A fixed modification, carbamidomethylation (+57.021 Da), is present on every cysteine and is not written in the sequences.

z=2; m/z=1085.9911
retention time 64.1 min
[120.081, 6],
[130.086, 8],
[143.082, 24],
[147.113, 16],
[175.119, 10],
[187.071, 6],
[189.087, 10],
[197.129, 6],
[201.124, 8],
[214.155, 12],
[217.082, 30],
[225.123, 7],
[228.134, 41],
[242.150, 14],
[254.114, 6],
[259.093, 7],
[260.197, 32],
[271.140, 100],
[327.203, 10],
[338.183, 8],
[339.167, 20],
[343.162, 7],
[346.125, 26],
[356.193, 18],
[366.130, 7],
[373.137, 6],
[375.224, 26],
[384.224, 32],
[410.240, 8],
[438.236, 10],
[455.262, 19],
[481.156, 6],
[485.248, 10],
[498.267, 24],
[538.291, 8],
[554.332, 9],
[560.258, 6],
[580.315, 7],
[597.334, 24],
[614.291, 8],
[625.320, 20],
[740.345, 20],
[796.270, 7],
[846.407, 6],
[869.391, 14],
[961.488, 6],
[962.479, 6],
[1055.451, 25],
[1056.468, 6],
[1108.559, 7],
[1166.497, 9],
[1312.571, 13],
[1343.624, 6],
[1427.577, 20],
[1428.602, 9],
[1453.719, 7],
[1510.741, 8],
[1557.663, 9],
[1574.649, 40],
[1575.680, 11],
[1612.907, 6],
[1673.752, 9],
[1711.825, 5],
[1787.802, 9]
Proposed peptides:
#1 (+43.01)-VQLNVFDEQGEEDSYDLK (prob. 99%)
PTMs: carbamylation on the N-terminus; Elemental formula: C93H139N23O37; Bonds covered: 14 of 17; Protein: Protein diaphanous homolog 1 (DIAPH1, O60610); Position in protein: 360-377; Protein's organism: Homo sapiens; Precursor neutral mass: 2169.968 Da; Order taken from the database: D7-Q9, G10-E11
Labelled peaks: 120.081 is immonium F | 130.086 is y1-NH3 | 143.082 is b1 | 147.113 is y1 | 187.071 is internal-GE | 214.155 is internal-QL-CO | 228.134 is internal-LN | 242.150 is internal-QL | 254.114 is b2-NH3 | 259.093 is internal-EE | 260.197 is y2 | 271.140 is b2 | 327.203 is internal-LNV | 356.193 is internal-QLN | 366.130 is internal-DSY | 373.137 is internal-DEQ | 375.224 is y3 | 384.224 is b3 | 455.262 is internal-QLNV | 481.156 is internal-DSYD | 498.267 is b4 | 538.291 is y4 | 580.315 is b5-NH3 | 597.334 is b5 | 625.320 is y5 | 740.345 is y6 | 869.391 is y7 | 1055.451 is y9 | 1427.577 is y12 | 1574.649 is y13

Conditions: The sample derives from Homo sapiens. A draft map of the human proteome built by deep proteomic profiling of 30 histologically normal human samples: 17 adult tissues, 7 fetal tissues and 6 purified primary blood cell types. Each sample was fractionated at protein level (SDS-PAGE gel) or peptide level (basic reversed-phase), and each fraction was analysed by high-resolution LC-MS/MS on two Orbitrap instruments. The proteins were cleaved with trypsin. The fragmentation method was HCD.